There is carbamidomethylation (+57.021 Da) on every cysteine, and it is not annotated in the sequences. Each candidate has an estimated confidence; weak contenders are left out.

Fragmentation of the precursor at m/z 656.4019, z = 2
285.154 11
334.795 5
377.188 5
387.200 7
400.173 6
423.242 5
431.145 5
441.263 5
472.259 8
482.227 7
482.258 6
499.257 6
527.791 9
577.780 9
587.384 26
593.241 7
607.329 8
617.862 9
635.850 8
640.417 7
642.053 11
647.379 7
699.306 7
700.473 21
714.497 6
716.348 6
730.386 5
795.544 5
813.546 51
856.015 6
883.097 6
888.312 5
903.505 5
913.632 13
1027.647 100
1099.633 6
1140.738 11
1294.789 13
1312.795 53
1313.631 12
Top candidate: NGLDVLLK[hydroxyisobutyryl]VVR (0.90)
Formula: C59H106N16O17 | Monoisotopic mass: 1310.7922 Da | Share of listed intensity explained: 46% | Protein: Mitochondrial 2-oxoglutarate/malate carrier protein (Slc25a11, Q9CR62) | Protein positions: 261-271 | Neutral mass: 1310.789 Da | Residues the ladder does not order: N1-G2, D4-V5, K8-R11
Peak identities:
285.154 11 b3
334.795 5 ?
377.188 5 ?
387.200 7 ?
400.173 6 ?
423.242 5 ?
431.145 5 ?
441.263 5 ?
472.259 8 ?
482.227 7 b5-NH3
482.258 6 ?
499.257 6 b5
527.791 9 ?
577.780 9 ?
587.384 26 y4
593.241 7 ?
607.329 8 ?
617.862 9 ?
635.850 8 ?
640.417 7 ?
642.053 11 ?
647.379 7 ?
699.306 7 ?
700.473 21 y5
714.497 6 ?
716.348 6 ?
730.386 5 ?
795.544 5 ?
813.546 51 y6
856.015 6 ?
883.097 6 ?
888.312 5 ?
903.505 5 ?
913.632 13 ?
1027.647 100 y8
1099.633 6 ?
1140.738 11 y9
1294.789 13 ?
1312.795 53 ?
1313.631 12 ?

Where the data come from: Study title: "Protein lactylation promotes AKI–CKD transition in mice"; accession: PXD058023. The material is from Mus musculus. Proteolysis: trypsin. The measurements were made on timsTOF Pro. Fragment m/z values are singly charged equivalents where a charge could be assigned, and as recorded otherwise.